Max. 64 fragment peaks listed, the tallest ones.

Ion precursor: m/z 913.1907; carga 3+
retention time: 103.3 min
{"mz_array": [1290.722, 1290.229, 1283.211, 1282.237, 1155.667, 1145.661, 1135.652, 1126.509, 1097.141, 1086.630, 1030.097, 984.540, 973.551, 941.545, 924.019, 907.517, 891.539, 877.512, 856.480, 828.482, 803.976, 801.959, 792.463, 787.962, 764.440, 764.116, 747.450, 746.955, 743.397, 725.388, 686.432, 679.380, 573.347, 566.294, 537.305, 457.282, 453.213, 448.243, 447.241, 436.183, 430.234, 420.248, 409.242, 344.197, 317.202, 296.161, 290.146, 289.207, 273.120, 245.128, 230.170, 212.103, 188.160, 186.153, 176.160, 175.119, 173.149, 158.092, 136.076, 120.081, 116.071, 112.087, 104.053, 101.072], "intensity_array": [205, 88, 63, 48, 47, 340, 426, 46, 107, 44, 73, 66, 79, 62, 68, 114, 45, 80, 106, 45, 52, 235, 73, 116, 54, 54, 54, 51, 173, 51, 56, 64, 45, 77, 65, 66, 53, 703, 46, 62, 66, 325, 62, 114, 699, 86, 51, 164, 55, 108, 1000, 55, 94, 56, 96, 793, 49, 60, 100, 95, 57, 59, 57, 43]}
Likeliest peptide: [TMT6plex]-SMPPTIQFNK[TMT6plex]PFVIILYDR
Estimated confidence: very strong
Mods: a TMT 6/10/11-plex tag on the N-terminus and a TMT 6/10/11-plex tag on K10 | Formula: C124[13C]8H207N27[15N]2O31S | Precursor error: +2.2 ppm | Share of listed intensity explained: 86% | Bonds covered: 16 of 18 | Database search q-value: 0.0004 | Measured neutral mass: 2736.550 Da | Termini: one end was not made by the enzyme
Assignments:
* 101.072 = immonium Q
* 104.053 = immonium M
* 112.087 = immonium R-NH3
* 120.081 = immonium F
* 136.076 = immonium Y
* 158.092 = y1-NH3
* 175.119 = y1
* 230.170 = intact tag
* 245.128 = internal PF
* 273.120 = y2-NH3
* 289.207 = a1
* 290.146 = y2
* 296.161 = internal PPT
* 317.202 = b1
* 344.197 = internal PFV
* 409.242 = internal PPTI
* 420.248 = a2
* 430.234 = b2-H2O
* 436.183 = y3-NH3
* 448.243 = b2
* 453.213 = y3
* 457.282 = internal PFVI
* 537.305 = internal PPTIQ
* 566.294 = y4
* 679.380 = y5
* 725.388 = b5-H2O
* 743.397 = b5
* 746.955 = y10++
* 747.450 = y10++ M+1
* 764.116 = y17+++
* 792.463 = y6
* 801.959 = b10++
* 803.976 = y11++
* 828.482 = a6
* 856.480 = b6
* 877.512 = y12++
* 891.539 = y7
* 907.517 = parent-NH3+++
* 924.019 = b12++
* 941.545 = y13++
* 973.551 = b13++
* 984.540 = b7
* 1030.097 = b14++
* 1086.630 = b15++
* 1097.141 = y16++
* 1135.652 = y9
* 1145.661 = y17++
* 1282.237 = b18++

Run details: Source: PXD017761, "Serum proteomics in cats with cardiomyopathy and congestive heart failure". The sample comes from Felis catus. Recorded for this sample: material: serum. The digestion used trypsin. Instrument | Q Exactive.